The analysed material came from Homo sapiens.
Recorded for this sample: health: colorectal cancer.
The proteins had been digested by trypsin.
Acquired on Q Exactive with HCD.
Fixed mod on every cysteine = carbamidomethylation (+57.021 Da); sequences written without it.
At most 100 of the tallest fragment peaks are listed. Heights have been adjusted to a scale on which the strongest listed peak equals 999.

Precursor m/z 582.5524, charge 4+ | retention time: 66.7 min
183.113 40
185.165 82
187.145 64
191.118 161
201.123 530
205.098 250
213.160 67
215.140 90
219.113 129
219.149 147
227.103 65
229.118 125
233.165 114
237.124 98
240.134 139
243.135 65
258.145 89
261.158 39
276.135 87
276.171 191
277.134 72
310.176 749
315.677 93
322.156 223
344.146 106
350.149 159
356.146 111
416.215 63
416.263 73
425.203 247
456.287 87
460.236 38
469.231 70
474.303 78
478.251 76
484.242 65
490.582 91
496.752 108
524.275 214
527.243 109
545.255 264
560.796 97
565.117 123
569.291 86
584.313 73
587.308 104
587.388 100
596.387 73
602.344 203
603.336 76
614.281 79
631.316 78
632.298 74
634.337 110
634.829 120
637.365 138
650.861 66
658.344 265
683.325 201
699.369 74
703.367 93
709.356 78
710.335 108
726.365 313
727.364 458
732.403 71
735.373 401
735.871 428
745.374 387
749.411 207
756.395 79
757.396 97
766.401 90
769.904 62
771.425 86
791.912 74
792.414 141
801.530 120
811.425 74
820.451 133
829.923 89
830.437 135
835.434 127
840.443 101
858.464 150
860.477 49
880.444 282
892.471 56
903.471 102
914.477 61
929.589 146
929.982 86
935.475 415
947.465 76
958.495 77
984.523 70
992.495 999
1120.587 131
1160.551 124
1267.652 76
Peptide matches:
1. SAEKEISLW[Oxidation]FKPEELVDYK	0.90
Modifications: oxidation on W9
Chemical formula: C108H163N23O34
Share of listed intensity explained: 47%
Backbone bonds with an ion: 14 of 18
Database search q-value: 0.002
Protein: Nucleoside diphosphate kinase B (NME2, P22392)
Protein's organism: Homo sapiens
Stretches of unproven order: S1-K4, Y18-K19
Peak assignments: y2 (310.176), internal PEE (356.146), b4 (416.215), y3 (425.203), internal PEEL (469.231), b12 3+ (478.251), internal KPEE (484.242), y11 3+ (490.582), y8 2+ (496.752), y4 (524.275), b5-H2O (527.243), b5 (545.255), y9 2+ (560.796), y10 2+ (634.337), y5 (637.365), b6 (658.344), internal PEELVD (683.325), y11-H2O 2+ (726.365), b7-H2O (727.364), y11 2+ (735.373), y11 2+ isotope (735.871), b7 (745.374), y6 (766.401), y12 2+ (791.912), y12 2+ isotope (792.414), y13 2+ (835.434), b8-H2O (840.443), b8 (858.464), y8 (992.495), y9 (1120.587), y10 (1267.652)